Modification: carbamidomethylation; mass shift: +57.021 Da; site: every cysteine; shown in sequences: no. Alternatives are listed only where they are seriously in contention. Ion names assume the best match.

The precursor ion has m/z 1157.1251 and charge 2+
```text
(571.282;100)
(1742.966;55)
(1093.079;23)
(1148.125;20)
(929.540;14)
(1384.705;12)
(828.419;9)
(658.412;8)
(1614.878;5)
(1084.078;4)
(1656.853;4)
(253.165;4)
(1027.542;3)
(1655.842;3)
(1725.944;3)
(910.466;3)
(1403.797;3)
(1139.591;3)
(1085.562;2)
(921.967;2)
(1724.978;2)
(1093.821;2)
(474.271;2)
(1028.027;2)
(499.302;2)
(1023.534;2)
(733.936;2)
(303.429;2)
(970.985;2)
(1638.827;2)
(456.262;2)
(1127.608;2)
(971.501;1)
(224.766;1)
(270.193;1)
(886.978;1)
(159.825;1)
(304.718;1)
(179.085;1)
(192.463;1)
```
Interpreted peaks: b5+ at 571.282, y15+ at 1742.966, precursor-H2O++ at 1148.125, y8+ at 929.540, b12+ at 1384.705, b14++ at 828.419, y6+ at 658.412, b19++ at 1084.078, b14+ isotope at 1656.853, b2-NH3+ at 253.165, b18++ at 1027.542, b14+ at 1655.842, y15-NH3+ at 1725.944, b8+ at 910.466, y12+ at 1403.797, y15-H2O+ at 1724.978, b9+ at 1023.534, b17++ at 970.985, b14-NH3+ at 1638.827, b4+ at 456.262, b2+ at 270.193
Ranking:
#1 IREGDPLEIFVDRDGEVILK | 99%
PTMs: none; Elemental formula: C103H169N27O33; Calculated mass: 2312.2376 Da; Mass error: -0.8 ppm; Intensity explained: 81%; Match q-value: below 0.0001; Source protein: Transcriptional regulator for sigma-G-dependent genes (BATR1942_18890, A0ABM5M3G8); Species: Bacillus atrophaeus; Measured neutral mass: 2312.236 Da

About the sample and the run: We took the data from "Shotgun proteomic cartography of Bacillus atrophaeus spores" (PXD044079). organism=Bacillus atrophaeus ATCC 9372. Sample conditions: strain: ATCC 9372; material: spores; extract: SDS-PAGE single band, trypsin digest. The protease here was trypsin. Spectra from Q Exactive HF.